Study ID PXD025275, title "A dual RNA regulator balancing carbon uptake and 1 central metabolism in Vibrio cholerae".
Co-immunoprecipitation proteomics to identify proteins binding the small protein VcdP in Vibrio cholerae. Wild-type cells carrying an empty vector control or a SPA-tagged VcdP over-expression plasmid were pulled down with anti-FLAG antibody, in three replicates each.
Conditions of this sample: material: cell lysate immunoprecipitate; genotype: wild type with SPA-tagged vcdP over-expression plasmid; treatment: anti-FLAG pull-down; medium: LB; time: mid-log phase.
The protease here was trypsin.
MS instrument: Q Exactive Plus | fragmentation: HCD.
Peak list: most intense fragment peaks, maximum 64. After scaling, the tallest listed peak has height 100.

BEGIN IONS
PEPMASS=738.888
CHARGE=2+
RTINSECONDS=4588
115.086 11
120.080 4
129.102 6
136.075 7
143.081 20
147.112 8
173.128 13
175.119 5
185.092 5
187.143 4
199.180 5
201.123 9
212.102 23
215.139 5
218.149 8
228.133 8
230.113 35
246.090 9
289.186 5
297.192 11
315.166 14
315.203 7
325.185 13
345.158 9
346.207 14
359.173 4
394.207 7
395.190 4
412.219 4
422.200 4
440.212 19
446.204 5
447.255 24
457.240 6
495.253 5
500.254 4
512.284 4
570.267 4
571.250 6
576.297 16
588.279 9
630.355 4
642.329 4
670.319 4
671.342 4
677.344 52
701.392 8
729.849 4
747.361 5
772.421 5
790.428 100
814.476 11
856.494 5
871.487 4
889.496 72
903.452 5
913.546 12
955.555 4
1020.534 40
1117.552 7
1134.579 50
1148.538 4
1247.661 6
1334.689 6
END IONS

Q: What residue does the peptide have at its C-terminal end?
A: Lysine, symbol K.

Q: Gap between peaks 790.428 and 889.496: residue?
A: Observed difference: 99.068. Matching residue: valine (V). Residue mass: 99.068.

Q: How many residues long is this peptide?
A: 15 amino acid residues.

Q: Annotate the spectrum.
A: 147.112 is y1 +K | 218.149 is y2 +A | 289.186 is y3 +A | 346.207 is y4 +G | 447.255 is y5 +T | 576.297 is y6 +E | 677.344 is y7 +T | 790.428 is y8 +L | 889.496 is y9 +V | 1020.534 is y10 +M | 1134.579 is y11 +N | 1247.661 is y12 +L | 1334.689 is y13 +S | 143.081 is b2 +AA | 230.113 is b3 +S | 457.240 is b5 +LN | 588.279 is b6 +M | 129.102 is y1-H2O | 201.123 is y2-NH3 | 772.421 is y8-H2O | 871.487 is y9-H2O | 1117.552 is y11-NH3 | 212.102 is b3-H2O | 325.185 is b4-H2O | 440.212 is b5-NH3 | 570.267 is b6-H2O | 571.250 is b6-NH3 | 670.319 is b7-NH3 | 115.086 is a2 | 187.143 is internal LT-CO | 215.139 is internal LT | 228.133 is internal LN | 246.090 is internal NM | 315.166 is internal SLN | 345.158 is internal NMV | 359.173 is internal LNM | 446.204 is internal SLNM

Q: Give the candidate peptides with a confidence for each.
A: AASLNMVLTETGAAK
Assignment confidence: confident, 99%

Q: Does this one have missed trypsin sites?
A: No site was missed.

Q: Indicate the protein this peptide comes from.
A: Glyceraldehyde 3-phosphate dehydrogenase (VC_A0843, Q9KLA3), residues 367 to 381.